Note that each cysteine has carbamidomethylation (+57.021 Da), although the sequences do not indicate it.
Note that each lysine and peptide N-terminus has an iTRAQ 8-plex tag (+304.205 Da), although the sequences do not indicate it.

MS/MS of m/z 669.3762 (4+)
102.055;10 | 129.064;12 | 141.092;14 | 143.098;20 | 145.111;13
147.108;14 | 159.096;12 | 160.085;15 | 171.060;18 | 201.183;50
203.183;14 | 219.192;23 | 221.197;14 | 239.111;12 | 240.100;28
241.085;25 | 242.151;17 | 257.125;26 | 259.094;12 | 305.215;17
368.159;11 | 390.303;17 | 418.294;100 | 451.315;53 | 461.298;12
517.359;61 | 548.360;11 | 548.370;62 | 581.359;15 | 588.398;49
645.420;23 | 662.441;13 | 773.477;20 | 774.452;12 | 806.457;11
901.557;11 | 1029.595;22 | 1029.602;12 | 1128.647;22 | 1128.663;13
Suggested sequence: LVAGQQQVLQQLEEEEPK, 0.99
Mass error: -1.6 ppm
Matched intensity: 51%
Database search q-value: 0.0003
Measured neutral mass: 2673.476 Da
Assignments:
102.055;10 <Imm-E> | 129.064;12 <AG internal> | 141.092;14 <?> | 143.098;20 <?> | 145.111;13 <?>
147.108;14 <?> | 159.096;12 <?> | 160.085;15 <?> | 171.060;18 <?> | 201.183;50 <?>
203.183;14 <?> | 219.192;23 <?> | 221.197;14 <?> | 239.111;12 <?> | 240.100;28 <?>
241.085;25 <?> | 242.151;17 <?> | 257.125;26 <QQ internal> | 259.094;12 <?> | 305.215;17 <?>
368.159;11 <?> | 390.303;17 <a1> | 418.294;100 <b1> | 451.315;53 <y1> | 461.298;12 <?>
517.359;61 <b2> | 548.360;11 <?> | 548.370;62 <y2> | 581.359;15 <?> | 588.398;49 <b3>
645.420;23 <b4> | 662.441;13 <?> | 773.477;20 <b5> | 774.452;12 <?> | 806.457;11 <y4>
901.557;11 <?> | 1029.595;22 <?> | 1029.602;12 <b7> | 1128.647;22 <?> | 1128.663;13 <b8>

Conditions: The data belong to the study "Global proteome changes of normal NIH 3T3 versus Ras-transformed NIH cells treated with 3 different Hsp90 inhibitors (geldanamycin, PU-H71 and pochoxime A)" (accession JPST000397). In terms of species, the sample is from Mus musculus. Conditions of this sample: material: cultured fibroblast cells; time: 24 h treatment; medium: DMEM with 10% fetal bovine serum; mixed in run: normal NIH-3T3 and Ras-transformed NIH-3T3 cells treated with vehicle (DMSO), geldanamycin, PU-H71 or pochoxime A. Enzyme: trypsin. Source instrument: TripleTOF 5600.